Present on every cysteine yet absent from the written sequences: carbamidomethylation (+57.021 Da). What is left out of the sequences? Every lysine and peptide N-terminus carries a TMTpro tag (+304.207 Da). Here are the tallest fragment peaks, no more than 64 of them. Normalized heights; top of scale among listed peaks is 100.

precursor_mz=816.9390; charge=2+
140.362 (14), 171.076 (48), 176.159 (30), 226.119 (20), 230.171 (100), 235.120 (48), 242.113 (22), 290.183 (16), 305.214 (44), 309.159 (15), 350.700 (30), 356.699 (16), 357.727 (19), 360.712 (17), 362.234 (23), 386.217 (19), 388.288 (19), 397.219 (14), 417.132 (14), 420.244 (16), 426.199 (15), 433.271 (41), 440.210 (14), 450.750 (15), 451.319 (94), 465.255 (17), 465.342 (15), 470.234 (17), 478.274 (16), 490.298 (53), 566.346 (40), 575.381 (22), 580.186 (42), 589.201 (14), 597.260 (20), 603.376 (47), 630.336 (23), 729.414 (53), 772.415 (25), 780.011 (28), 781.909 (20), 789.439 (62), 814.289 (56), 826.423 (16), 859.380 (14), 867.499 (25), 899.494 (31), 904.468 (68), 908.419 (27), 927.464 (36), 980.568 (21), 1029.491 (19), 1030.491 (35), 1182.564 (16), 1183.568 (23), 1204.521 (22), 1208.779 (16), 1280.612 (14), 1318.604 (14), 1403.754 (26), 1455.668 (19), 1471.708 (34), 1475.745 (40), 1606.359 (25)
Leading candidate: QGIADDYDK (confidence 0.99)
Modified residues: only the fixed ones; Mass error: -1.1 ppm; Share of listed intensity explained: 35%; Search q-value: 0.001; Precursor neutral mass: 1631.863 Da; Specificity: one end was not made by the enzyme; Residues the ladder does not order: A4-D5
Identified fragments:
- 451.319: y(1) +K
- 566.346: y(2) +D
- 729.414: y(3) +Y
- 1030.491: y(6) +ADD
- 433.271: b(1) +Q
- 490.298: b(2) +G
- 603.376: b(3) +I
- 789.439: b(5) +AD
- 904.468: b(6) +D
- 1182.564: b(8) +YD
- 826.423: y(4)-H2O
- 1183.568: y(8)-NH3
- 772.415: b(5)-NH3
- 575.381: a(3)
- 305.214: intact tag

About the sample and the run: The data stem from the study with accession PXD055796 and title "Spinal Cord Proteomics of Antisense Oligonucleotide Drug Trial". Sample source (organism): Homo sapiens. The sample was digested using trypsin. The instrument in this experiment was Orbitrap Astral; ions were fragmented by HCD.